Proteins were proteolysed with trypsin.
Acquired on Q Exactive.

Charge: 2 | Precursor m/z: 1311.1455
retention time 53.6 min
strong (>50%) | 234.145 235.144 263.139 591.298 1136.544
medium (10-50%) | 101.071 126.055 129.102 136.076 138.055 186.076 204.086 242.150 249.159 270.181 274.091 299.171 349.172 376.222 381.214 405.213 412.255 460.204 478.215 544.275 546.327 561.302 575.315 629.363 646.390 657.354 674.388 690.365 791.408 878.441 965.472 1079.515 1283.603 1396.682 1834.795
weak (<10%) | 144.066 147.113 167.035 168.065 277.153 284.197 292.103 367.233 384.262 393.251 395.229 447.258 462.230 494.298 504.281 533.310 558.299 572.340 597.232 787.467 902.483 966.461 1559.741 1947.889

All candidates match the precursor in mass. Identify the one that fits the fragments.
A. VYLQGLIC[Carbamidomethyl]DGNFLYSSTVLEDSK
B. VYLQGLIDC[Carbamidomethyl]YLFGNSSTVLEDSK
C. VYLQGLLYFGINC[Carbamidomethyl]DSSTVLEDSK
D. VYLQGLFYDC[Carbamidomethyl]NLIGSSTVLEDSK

VYLQGLIDC[Carbamidomethyl]YLFGNSSTVLEDSK, choice B. b and y ions that find a matching peak: 18 for A, 23 for B, 17 for C and 15 for D.

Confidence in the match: 0.99
Peak annotations: y1 at 147.113, y2 at 234.145, y3 at 349.172, y4 at 478.215, y5 at 591.298, y6 at 690.365, y7 at 791.408, y8 at 878.441, y9 at 965.472, y10 at 1079.515, y11 at 1136.544, y12 at 1283.603, y13 at 1396.682, y14 at 1559.741, y16 at 1834.795, y17 at 1947.889, b2 at 263.139, b3 at 376.222, b4 at 504.281, b5 at 561.302, b6 at 674.388, b7 at 787.467, b8 at 902.483, y1-18 at 129.102, y4-18 at 460.204, b5-17 at 544.275, b6-17 at 657.354, a2 at 235.144, a5 at 533.310, a6 at 646.390, LQ internal at 242.150, YL-28 internal at 249.159, YL internal at 277.153, GLI internal at 284.197, LQG internal at 299.171, YLQ internal at 405.213, LQGL internal at 412.255, YLQG internal at 462.230, Imm-Q at 101.071, Imm-Y at 136.076